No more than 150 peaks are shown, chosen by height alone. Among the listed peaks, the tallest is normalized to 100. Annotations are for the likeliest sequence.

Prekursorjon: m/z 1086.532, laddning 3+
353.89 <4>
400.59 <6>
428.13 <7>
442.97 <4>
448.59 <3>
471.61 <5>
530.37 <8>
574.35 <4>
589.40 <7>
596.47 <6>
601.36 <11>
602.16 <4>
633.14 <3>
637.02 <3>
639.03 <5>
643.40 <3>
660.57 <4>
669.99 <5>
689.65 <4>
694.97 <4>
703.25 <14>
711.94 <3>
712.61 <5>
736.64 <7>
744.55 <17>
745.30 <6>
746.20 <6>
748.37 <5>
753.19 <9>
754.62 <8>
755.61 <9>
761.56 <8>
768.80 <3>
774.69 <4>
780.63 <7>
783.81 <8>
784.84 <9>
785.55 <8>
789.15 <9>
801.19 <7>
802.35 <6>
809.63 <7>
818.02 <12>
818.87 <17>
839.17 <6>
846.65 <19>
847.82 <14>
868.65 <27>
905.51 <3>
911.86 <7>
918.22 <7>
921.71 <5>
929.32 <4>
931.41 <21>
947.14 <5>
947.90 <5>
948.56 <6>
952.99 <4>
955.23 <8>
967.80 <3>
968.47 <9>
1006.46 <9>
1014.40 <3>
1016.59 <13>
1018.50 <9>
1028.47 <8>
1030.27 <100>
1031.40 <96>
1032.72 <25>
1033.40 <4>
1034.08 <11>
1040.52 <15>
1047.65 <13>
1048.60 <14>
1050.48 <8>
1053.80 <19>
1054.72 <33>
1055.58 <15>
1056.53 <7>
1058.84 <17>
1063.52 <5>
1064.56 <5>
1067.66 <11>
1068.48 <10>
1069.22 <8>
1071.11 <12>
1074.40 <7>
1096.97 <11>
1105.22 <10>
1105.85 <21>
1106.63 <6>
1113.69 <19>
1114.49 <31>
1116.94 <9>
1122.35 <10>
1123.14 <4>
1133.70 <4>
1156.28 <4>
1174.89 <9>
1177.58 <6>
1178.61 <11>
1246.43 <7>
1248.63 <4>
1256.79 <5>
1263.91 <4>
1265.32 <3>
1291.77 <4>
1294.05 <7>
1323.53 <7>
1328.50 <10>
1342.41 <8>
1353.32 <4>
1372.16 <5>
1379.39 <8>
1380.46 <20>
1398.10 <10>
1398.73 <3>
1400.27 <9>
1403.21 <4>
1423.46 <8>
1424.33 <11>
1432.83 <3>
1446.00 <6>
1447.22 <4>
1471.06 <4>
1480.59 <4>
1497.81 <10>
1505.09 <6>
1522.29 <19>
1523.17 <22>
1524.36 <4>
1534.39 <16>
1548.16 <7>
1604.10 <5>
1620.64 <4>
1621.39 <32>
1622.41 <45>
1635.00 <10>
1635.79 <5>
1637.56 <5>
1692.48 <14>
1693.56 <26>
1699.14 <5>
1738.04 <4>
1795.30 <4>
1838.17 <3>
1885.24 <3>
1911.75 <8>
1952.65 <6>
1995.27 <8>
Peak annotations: 1030.27 y7 | 1379.39 y10 | 968.47 y16^2 | 1069.22 y18^2 | 1400.27 y26^2 | 601.36 b5 | 745.30 b7 | 947.14 b9 | 1323.53 b13 | 1424.33 b14 | 1622.41 b16 | 1693.56 b17 | 1114.49 b22^2 | 1398.10 b27^2 | 703.25 y4-18 | 1246.43 y9-18 | 929.32 b9-18 | 753.19 b15-18^2 | 1105.22 b22-18^2 | 602.16 b5 isotope
Peptide call: (tmt)-ASAAASGTTSSSN(deam)TVVAGQDSFPDPEESK(tmt)
Estimated probability: 35%
Next best: (tmt)-ASAAASGTTSSSNTVVAGQDSFPDPEESK(tmt) with an M+1 precursor [35%]; (tmt)-ASAAASGTTSSSNTVVAGQ(deam)DSFPDPEESK(tmt) [15%]

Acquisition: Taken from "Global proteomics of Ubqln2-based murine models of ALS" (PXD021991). Species in the dataset: Homo sapiens and Mus musculus. Recorded for this sample: material: hippocampus; tmt channels: Ubqln2 knockout and wild type littermates mixed; method: TMT10-plex SPS-MS3, Orbitrap Fusion; fraction: 7. The sample was digested using trypsin. How were the ions fragmented? By CID. Fragment m/z values are accurate only to about 0.5.